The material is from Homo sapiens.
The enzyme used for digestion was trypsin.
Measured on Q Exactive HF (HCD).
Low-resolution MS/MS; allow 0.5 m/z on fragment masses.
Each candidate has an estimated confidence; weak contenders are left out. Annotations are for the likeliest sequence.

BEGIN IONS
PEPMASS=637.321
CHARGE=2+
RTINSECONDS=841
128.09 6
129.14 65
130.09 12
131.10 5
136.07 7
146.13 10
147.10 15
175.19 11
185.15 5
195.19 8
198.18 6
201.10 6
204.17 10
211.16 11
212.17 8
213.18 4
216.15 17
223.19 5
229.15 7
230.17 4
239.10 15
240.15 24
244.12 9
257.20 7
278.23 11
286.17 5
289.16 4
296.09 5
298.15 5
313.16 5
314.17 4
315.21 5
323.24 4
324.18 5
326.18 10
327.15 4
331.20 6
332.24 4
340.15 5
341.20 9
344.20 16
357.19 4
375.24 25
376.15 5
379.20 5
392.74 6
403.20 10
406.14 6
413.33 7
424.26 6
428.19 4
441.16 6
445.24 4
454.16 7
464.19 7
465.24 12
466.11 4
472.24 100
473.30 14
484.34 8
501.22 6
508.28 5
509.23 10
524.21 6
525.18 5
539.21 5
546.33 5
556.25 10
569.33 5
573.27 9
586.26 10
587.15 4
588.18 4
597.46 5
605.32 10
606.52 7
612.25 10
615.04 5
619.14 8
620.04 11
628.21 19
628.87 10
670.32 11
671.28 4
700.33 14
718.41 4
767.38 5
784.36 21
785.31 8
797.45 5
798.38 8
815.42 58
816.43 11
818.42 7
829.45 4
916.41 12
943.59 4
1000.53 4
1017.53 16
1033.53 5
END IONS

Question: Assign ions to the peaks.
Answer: 147.10 is y1, 204.17 is y2, 403.20 is y4, 605.32 is y6, 718.41 is y7, 815.42 is y8, 943.59 is y9, 472.24 is y9++, 244.12 is b3, 331.20 is b4, 556.25 is b6, 129.14 is y1-H2O, 315.21 is y3-NH3, 501.22 is y5-NH3, 700.33 is y7-H2O, 797.45 is y8-H2O, 798.38 is y8-NH3, 313.16 is b4-H2O, 441.16 is b5-H2O, 539.21 is b6-NH3, 216.15 is a3, 628.21 is p-H2O++, 816.43 is y8 isotope

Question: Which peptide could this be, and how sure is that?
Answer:
1. GDASKPLSDAQGK	very strong, 98%

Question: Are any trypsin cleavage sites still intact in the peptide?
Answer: It has none.

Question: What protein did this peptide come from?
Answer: Zinc finger protein 830 (ZNF830, Q96NB3), residues 178 to 190.